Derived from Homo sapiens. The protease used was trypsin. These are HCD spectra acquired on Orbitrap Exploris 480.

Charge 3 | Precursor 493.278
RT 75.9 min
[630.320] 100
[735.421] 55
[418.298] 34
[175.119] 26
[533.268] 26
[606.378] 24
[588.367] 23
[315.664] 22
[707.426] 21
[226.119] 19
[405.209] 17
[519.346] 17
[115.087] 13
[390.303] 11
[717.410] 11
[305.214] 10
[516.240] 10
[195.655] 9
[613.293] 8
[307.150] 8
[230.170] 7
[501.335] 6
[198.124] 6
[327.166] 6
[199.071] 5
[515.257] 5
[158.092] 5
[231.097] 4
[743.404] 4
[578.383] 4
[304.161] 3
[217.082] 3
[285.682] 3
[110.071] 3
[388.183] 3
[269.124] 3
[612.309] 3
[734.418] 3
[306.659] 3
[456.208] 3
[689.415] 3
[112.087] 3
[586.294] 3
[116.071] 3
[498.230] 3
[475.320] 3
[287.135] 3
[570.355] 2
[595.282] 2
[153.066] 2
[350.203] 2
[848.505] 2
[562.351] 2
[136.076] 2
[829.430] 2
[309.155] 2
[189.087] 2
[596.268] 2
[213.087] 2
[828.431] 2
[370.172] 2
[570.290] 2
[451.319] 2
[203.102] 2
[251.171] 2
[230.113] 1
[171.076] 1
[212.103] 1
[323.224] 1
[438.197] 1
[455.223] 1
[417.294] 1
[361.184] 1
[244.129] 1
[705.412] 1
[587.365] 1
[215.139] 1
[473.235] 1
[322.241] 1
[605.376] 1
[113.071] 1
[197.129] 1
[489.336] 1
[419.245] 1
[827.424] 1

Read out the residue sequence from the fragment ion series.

Precursor: m/z 493.278; charge: 3+; neutral mass: 1476.812 Da.

y series (read from the C-terminus; start 19.018, water plus a proton):
y1 175.119: +156.101 = R
y2 304.161: +129.042 = E
y3 405.209: +101.048 = T
y4 533.268: +128.059 = Q
y5 630.320: +97.052 = P
y6 743.404: +113.084 = L/I
How far from the last y ion to MH+? 734.42 = a gap that this step does not resolve

b ladder, starting at 1.007 for a proton, read from the N-terminus:
b1 418.298: +417.291 = L/I with the terminal +304.21
b2 519.346: +101.048 = T
b3 606.378: +87.032 = S
b4 735.421: +129.043 = E
b5 848.505: +113.084 = L/I

Peptide matched to the spectrum: [+304.2071]-ITSEIPQTER, computed mass 1476.811 Da. Note that the steps do not separate L from I.

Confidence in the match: near certain, 99%
Interpreted peaks:
ion	m/z
y1	175.119
y2	304.161
y3	405.209
y4	533.268
y5	630.320
y5^2	315.664
y6	743.404
b1	418.298
b2	519.346
b3	606.378
b4	735.421
b5	848.505
y1-17	158.092
y2-17	287.135
y3-17	388.183
y4-18	515.257
y4-17	516.240
y5-18	612.309
y5-17	613.293
y5-18^2	306.659
y5-17^2	307.150
b2-18	501.335
b3-18	588.367
b4-18	717.410
a1	390.303
a3	578.383
a4	707.426
int(TS-18)	171.076
int(TS)	189.087
int(PQ-28)	198.124
int(SE-18)	199.071
int(TE-28)	203.102
int(QT-18)	212.103
int(TE-18)	213.087
int(SE)	217.082
int(PQ)	226.119
int(QT)	230.113
int(TE)	231.097
int(PQT-18)	309.155
int(PQT)	327.166
int(PQTE)	456.208
imm(R-17)	112.087
tag ion	305.214